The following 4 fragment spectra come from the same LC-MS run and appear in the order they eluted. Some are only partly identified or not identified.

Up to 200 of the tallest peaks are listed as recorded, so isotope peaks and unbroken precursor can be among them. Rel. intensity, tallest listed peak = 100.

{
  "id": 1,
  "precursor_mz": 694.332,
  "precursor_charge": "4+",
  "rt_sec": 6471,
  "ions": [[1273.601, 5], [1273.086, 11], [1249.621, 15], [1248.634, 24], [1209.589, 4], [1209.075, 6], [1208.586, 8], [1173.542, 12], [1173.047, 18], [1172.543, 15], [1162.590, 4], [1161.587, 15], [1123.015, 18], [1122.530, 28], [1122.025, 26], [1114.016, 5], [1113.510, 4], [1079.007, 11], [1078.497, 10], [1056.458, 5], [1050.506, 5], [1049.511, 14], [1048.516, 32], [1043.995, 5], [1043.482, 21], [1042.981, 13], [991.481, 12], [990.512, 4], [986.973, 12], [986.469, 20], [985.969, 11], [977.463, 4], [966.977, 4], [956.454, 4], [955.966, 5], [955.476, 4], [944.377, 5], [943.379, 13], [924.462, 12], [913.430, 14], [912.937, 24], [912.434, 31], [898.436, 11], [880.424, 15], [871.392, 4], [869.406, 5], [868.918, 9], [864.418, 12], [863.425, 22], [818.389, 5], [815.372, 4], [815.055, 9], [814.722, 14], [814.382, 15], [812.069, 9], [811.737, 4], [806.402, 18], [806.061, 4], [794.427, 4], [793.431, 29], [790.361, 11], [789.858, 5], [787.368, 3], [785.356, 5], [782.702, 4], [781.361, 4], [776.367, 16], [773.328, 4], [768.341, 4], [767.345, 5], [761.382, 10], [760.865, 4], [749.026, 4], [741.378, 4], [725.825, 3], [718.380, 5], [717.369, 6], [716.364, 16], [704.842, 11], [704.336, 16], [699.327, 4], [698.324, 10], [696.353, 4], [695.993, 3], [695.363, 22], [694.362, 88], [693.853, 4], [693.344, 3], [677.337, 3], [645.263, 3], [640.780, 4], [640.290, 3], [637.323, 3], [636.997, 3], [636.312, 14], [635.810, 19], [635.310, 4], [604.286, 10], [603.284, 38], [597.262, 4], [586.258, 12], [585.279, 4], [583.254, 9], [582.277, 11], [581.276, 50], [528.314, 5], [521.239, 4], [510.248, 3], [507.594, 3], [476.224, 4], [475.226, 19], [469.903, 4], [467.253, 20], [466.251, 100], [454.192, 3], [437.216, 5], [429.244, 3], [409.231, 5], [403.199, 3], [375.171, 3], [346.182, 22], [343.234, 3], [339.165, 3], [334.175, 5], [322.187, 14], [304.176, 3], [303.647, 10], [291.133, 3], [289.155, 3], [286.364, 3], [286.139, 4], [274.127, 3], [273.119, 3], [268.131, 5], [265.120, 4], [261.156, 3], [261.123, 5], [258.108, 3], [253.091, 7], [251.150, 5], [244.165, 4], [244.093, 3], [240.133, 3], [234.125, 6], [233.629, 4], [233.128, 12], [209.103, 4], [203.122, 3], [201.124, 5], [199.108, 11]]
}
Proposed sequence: unidentified

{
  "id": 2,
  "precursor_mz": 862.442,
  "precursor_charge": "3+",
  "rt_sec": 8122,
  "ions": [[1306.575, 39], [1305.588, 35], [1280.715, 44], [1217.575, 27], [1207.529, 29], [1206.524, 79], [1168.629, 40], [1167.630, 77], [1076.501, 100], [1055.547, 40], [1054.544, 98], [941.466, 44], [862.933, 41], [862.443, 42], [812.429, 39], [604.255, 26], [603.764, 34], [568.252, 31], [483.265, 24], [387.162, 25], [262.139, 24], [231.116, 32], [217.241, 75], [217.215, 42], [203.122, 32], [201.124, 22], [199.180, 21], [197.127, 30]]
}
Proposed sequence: DRN[Deamidated]GFVMGEGAAVLILESLEHAQK
Certainty: fairly high
PTMs: deamidation on N3; Bond coverage: 9 of 23
Peak annotations: 201.124 -> int SL, 203.122 -> int VM-28, 231.116 -> int VM, 387.162 -> b(3), 483.265 -> y(4), 568.252 -> b(11)^2, 603.764 -> b(12)^2, 812.429 -> y(7), 862.443 -> p^3, 941.466 -> y(8), 1054.544 -> y(9), 1055.547 -> y(9) M+1, 1167.630 -> y(10), 1168.629 -> y(10) M+1, 1206.524 -> b(12), 1207.529 -> b(12) M+1, 1280.715 -> y(11), 1305.588 -> b(13)

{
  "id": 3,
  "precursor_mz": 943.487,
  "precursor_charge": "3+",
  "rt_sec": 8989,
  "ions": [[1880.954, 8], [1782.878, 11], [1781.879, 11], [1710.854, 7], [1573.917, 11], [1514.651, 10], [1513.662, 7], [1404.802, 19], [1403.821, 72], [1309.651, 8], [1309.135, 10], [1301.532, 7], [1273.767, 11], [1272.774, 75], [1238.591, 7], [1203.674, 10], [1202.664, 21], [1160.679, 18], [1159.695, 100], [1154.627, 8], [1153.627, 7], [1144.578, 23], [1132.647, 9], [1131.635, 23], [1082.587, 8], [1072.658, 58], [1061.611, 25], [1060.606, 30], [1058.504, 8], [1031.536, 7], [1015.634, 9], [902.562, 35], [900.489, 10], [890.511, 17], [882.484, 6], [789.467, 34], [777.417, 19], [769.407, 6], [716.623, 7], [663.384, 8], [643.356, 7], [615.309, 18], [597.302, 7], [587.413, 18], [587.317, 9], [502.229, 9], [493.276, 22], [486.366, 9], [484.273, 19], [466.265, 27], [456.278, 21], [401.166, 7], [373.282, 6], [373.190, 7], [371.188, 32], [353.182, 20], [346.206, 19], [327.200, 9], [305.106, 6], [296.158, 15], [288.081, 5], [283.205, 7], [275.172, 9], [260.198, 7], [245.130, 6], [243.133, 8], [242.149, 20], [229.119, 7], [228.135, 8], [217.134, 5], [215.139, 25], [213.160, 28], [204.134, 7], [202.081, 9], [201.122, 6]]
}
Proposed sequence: VINSGATAAYVAEDELAAGLLNGLFAAGK plus a sodium ion in place of a proton (+21.982 Da), site not determined
Certainty: fairly high
Peak annotations: 204.134 -> y(2), 213.160 -> b(2), 275.172 -> y(3), 327.200 -> b(3), 346.206 -> y(4), 493.276 -> y(5), 663.384 -> y(7), 777.417 -> y(8), 890.511 -> y(9), 1060.606 -> y(11), 1061.611 -> y(11) M+1, 1131.635 -> y(12), 1132.647 -> y(12) M+1, 1202.664 -> y(13), 1203.674 -> y(13) M+1, 1513.662 -> b(15), 1710.854 -> y(17), 1781.879 -> y(18), 1782.878 -> y(18) M+1, 1880.954 -> y(19)

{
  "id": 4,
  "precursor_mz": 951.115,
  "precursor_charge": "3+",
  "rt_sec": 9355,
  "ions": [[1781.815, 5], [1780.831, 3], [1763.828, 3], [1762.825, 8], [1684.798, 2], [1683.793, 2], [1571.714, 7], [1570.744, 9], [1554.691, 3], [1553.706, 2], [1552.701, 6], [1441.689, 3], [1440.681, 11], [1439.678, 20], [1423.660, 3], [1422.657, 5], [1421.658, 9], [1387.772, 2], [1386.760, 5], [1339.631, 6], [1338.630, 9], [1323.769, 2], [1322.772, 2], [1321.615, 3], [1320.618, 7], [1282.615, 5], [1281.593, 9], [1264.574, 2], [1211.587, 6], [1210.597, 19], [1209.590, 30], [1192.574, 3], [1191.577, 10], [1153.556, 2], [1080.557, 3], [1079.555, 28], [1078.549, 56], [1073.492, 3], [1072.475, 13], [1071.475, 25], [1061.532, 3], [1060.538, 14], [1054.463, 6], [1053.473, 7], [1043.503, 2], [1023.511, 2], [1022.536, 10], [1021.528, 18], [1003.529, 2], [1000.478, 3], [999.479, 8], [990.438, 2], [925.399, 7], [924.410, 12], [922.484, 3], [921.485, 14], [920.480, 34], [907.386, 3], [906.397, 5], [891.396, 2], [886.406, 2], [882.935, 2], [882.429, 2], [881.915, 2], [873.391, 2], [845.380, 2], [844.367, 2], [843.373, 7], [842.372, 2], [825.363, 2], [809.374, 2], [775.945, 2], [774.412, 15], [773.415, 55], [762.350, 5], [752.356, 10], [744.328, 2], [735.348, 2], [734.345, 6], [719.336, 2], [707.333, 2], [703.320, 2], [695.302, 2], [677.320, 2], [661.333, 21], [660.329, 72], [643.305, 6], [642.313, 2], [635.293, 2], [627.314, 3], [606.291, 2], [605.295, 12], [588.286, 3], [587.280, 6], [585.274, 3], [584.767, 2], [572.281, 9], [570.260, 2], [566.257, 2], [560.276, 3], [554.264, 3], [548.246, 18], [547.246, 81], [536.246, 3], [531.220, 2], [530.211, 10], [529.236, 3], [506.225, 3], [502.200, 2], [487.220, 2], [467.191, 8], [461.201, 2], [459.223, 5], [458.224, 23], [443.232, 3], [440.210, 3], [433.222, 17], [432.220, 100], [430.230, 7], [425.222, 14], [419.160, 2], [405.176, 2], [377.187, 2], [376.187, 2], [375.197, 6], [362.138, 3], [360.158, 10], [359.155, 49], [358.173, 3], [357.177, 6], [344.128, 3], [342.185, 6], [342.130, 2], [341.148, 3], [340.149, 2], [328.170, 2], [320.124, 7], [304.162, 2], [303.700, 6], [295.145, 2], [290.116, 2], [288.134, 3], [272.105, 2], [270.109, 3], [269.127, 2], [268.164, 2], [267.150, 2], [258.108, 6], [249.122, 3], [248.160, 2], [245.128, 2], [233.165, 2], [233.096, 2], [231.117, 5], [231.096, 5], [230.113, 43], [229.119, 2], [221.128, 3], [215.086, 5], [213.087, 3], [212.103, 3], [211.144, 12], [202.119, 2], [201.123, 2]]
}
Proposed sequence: TQEVFFGDFPLMTEMGTFIIN[Deamidated]GAER
Certainty: high
PTMs: deamidation on N21; Bond coverage: 21 of 24
Peak annotations: 201.123 -> int EV-28, 202.119 -> a(2), 211.144 -> int PL, 212.103 -> b(2)-18, 213.087 -> b(2)-17, 215.086 -> int MT-18, 221.128 -> int TF-28, 229.119 -> int EV, 230.113 -> b(2), 231.096 -> int TE, 231.117 -> b(2) M+1, 233.096 -> int MT, 245.128 -> int FP, 249.122 -> int TF, 258.108 -> int QE, 267.150 -> int FF-28, 272.105 -> int MGT-18, 290.116 -> int MGT, 295.145 -> int FF, 304.162 -> y(2), 320.124 -> int FGD, 341.148 -> b(3)-18, 342.130 -> b(3)-17, 342.185 -> int PLM, 344.128 -> int MTE-18, 357.177 -> int QEV, 358.173 -> y(3)-17, 359.155 -> b(3), 360.158 -> b(3) M+1, 362.138 -> int MTE, 375.197 -> y(3), 376.187 -> int EVF, 419.160 -> int TEMG, 430.230 -> a(4), 432.220 -> y(4), 433.222 -> y(4) M+1, 440.210 -> b(4)-18, 443.232 -> int PLMT, 458.224 -> b(4), 459.223 -> b(4) M+1, 467.191 -> int FFGD, 529.236 -> y(5)-18, 547.246 -> y(5), 548.246 -> y(5) M+1, 587.280 -> b(5)-18, 588.286 -> b(5)-18 M+1, 605.295 -> b(5), 642.313 -> y(6)-18, 643.305 -> y(6)-17, 660.329 -> y(6), 661.333 -> y(6) M+1, 734.345 -> b(6)-18, 735.348 -> b(6)-18 M+1, 752.356 -> b(6), 773.415 -> y(7), 774.412 -> y(7) M+1, 809.374 -> b(7), 906.397 -> b(8)-18, 907.386 -> b(8)-17, 920.480 -> y(8), 921.485 -> y(8) M+1, 922.484 -> y(8) M+2, 924.410 -> b(8), 1003.529 -> y(9)-18, 1021.528 -> y(9), 1022.536 -> y(9) M+1, 1053.473 -> b(9)-18, 1060.538 -> y(10)-18, 1061.532 -> y(10)-18 M+1, 1071.475 -> b(9), 1072.475 -> b(9) M+1, 1078.549 -> y(10), 1079.555 -> y(10) M+1, 1080.557 -> y(10) M+2, 1191.577 -> y(11)-18, 1192.574 -> y(11)-18 M+1, 1209.590 -> y(11), 1210.597 -> y(11) M+1, 1264.574 -> b(11)-17, 1320.618 -> y(12)-18, 1321.615 -> y(12)-18 M+1, 1338.630 -> y(12), 1339.631 -> y(12) M+1, 1421.658 -> y(13)-18, 1422.657 -> y(13)-18 M+1, 1423.660 -> y(13)-18 M+2, 1439.678 -> y(13), 1440.681 -> y(13) M+1, 1441.689 -> y(13) M+2, 1552.701 -> y(14)-18, 1553.706 -> y(14)-18 M+1, 1683.793 -> y(15), 1684.798 -> y(15) M+1

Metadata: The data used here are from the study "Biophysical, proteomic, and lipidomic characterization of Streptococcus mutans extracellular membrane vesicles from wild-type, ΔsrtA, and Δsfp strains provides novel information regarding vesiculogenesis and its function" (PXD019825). Origin (species): Streptococcus mutans serotype C. Protease used: trypsin. Instrument = Q Exactive HF.